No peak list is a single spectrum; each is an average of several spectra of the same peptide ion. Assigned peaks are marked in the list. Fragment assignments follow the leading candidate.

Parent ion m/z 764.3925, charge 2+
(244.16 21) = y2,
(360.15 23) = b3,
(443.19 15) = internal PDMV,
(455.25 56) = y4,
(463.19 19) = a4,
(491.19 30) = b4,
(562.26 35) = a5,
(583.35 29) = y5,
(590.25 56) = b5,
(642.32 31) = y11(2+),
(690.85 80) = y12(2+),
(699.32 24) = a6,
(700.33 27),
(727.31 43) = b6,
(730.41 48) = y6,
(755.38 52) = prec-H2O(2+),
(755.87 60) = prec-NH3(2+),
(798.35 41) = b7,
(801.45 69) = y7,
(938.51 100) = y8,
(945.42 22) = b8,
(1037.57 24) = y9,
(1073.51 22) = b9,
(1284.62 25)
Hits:
  FPDMVHAFKPNPK (confidence 99%)
Modifications: none
Calculated mass: 1526.7704 Da
Bonds covered: 10 of 12
From protein: Catalase isozyme 1 (CAT1, P18122)
Organism: Zea mays

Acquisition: Sampled organism(s): Zea mays. Fragmentation was done with CID.